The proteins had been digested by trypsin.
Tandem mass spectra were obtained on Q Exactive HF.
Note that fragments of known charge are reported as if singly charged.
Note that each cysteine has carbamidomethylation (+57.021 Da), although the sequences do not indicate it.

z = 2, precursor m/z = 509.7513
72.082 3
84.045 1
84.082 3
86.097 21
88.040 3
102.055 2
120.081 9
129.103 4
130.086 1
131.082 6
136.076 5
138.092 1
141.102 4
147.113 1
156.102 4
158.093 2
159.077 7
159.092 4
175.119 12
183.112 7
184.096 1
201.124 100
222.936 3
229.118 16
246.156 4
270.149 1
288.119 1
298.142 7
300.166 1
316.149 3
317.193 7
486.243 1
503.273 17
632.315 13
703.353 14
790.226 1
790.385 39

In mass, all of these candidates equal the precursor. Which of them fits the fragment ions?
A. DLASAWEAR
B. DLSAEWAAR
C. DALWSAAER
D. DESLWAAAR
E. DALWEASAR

B. b and y ions matched in the spectrum: 5 for A, 9 for B, 2 for C, 3 for D and 3 for E.

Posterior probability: 0.99
Fragment assignments:
175.119  y1
246.156  y2
317.193  y3
503.273  y4
632.315  y5
703.353  y6
790.385  y7
229.118  b2
316.149  b3
158.093  y1-NH3
300.166  y3-NH3
486.243  y4-NH3
298.142  b3-H2O
88.040  a1
201.124  a2
131.082  int. SA-CO
159.077  int. SA
288.119  int. SAE
84.045  imm. E-H2O
86.097  imm. L/I
102.055  imm. E
159.092  imm. W